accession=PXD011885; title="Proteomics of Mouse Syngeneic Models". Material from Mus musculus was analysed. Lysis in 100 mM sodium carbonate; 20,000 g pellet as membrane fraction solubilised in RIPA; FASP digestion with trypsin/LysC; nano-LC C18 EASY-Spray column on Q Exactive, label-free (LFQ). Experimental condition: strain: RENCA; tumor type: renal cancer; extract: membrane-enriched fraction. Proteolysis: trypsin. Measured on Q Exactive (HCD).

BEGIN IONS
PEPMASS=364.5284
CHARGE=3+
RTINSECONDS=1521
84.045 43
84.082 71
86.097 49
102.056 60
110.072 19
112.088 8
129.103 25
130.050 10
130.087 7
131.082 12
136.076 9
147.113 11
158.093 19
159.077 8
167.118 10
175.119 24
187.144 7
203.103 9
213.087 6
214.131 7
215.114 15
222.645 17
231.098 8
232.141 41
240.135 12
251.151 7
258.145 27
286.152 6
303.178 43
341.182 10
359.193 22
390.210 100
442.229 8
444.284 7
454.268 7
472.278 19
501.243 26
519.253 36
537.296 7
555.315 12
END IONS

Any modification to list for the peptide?
No modifications to list.

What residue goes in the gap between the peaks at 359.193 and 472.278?
The peaks are 113.085 apart, matching leucine or isoleucine (L/I) with residue mass 113.084.

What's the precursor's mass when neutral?
Taking the proton mass 1.00728 off the m/z and then multiplying by 3 gives 1090.563 Da.

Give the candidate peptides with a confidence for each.
* KETITESAGR, high

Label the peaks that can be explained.
390.210 y4+, 84.082 imm(K-NH3), 102.056 imm(E), 86.097 imm(L/I), 84.045 imm(E-H2O), 303.178 y3+, 232.141 y2+, 519.253 y5+, 258.145 b2+, 501.243 y5-H2O+, 175.119 y1+, 359.193 b3+, 472.278 b4+, 158.093 y1-NH3+, 215.114 y2-NH3+, 555.315 b5-H2O+, 240.135 b2-H2O+, 131.082 int(SA-CO), 341.182 b3-H2O+, 203.103 int(ET-CO), 231.098 int(ET), 159.077 int(SA), 112.088 imm(R-NH3), 444.284 a4+, 214.131 y2-H2O+, 454.268 b4-H2O+, 213.087 int(ET-H2O), 286.152 y3-NH3+

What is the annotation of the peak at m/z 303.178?
m/z 303.178 is labelled y3+, which refers to the last 3 residues (AGR), charge 1+.

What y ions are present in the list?
y1, y2, y3, y4 and y5.